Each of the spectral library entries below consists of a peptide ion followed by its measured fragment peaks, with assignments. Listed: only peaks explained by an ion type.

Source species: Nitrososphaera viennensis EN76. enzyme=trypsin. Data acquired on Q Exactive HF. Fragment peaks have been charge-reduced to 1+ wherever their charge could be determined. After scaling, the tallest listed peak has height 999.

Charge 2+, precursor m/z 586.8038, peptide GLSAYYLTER
84.045 = 152 [Imm-E-H2O] | 86.097 = 999 [Imm-L/I] | 102.055 = 84 [Imm-E] | 136.076 = 188 [Imm-Y] | 143.118 = 387 [a(2)]
171.113 = 207 [b(2)] | 175.119 = 302 [y(1)] | 240.134 = 100 [b(3)-H2O] | 258.144 = 89 [b(3)] | 311.171 = 102 [b(4)-H2O]
405.208 = 90 [y(3)] | 518.293 = 91 [y(4)] | 681.356 = 395 [y(5)] | 844.419 = 482 [y(6)] | 915.455 = 255 [y(7)]
1002.484 = 376 [y(8)] | 1172.599 = 147 [precursor]
Confidence: 0.99

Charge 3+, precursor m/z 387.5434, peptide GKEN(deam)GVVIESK
84.045 = 899 [Imm-E-H2O] | 84.081 = 671 [Imm-K-NH3] | 86.097 = 999 [Imm-L/I] | 129.102 = 902 [y(1)-H2O] | 130.086 = 397 [y(1)-NH3]
147.113 = 970 [y(1)] | 186.124 = 120 [b(2)] | 216.134 = 105 [y(2)-H2O] | 234.145 = 603 [y(2)] | 345.177 = 397 [y(3)-H2O]
363.187 = 329 [y(3)] | 476.271 = 645 [y(4)] | 487.214 = 149 [b(5)] | 575.340 = 392 [y(5)] | 586.281 = 164 [b(6)]
Confidence: 0.95

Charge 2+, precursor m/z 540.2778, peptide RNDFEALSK
84.045 = 37 [Imm-E-H2O] | 84.081 = 250 [Imm-K-NH3] | 86.097 = 454 [Imm-L/I] | 101.108 = 50 [Imm-K] | 102.055 = 34 [Imm-E]
120.081 = 33 [Imm-F] | 129.102 = 319 [y(1)-H2O] | 130.086 = 142 [y(1)-NH3] | 147.113 = 272 [y(1)] | 201.123 = 66 [y(4)-NH3++]
216.134 = 106 [y(2)-H2O] | 234.145 = 370 [y(2)] | 347.229 = 49 [y(3)] | 386.179 = 81 [b(3)] | 418.267 = 37 [y(4)]
634.297 = 30 [a(5)] | 662.289 = 250 [b(5)] | 705.336 = 34 [a(6)] | 716.297 = 27 [b(6)-NH3] | 733.327 = 502 [b(6)]
818.415 = 259 [a(7)] | 846.412 = 326 [b(7)] | 905.446 = 42 [a(8)] | 915.429 = 53 [b(8)-H2O] | 933.440 = 104 [b(8)]
1079.549 = 999 [precursor]
Confidence: 0.99